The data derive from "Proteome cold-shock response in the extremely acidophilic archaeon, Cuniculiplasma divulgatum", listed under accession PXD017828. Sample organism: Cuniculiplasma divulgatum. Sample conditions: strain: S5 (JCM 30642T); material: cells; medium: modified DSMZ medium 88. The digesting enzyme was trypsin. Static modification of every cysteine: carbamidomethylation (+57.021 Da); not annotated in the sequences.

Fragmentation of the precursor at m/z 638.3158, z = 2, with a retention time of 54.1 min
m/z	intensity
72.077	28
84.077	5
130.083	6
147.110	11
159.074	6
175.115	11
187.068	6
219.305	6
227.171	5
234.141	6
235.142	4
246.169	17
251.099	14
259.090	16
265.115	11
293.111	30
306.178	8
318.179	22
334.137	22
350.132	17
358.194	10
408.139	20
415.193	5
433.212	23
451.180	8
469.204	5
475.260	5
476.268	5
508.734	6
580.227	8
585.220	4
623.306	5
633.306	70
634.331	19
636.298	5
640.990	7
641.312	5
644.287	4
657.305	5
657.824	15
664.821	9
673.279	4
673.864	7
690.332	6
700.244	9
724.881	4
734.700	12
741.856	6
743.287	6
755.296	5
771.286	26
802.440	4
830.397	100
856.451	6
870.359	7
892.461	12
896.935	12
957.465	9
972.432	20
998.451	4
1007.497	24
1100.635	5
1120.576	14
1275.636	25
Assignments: y5 (475.260); y8 (802.440); b9 (957.465); precursor (1275.636)
Best candidate: MNDLDLVGVSGR
Certainty: 0.90
Modifications: none | Mass error: -9.3 ppm | Bond coverage: 3 of 11 | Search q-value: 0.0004 | Species: Cuniculiplasma divulgatum | Measured neutral mass: 1274.617 Da | Order not fixed by the main ion series: M1-L4, D5-V7, G8-V9, S10-R12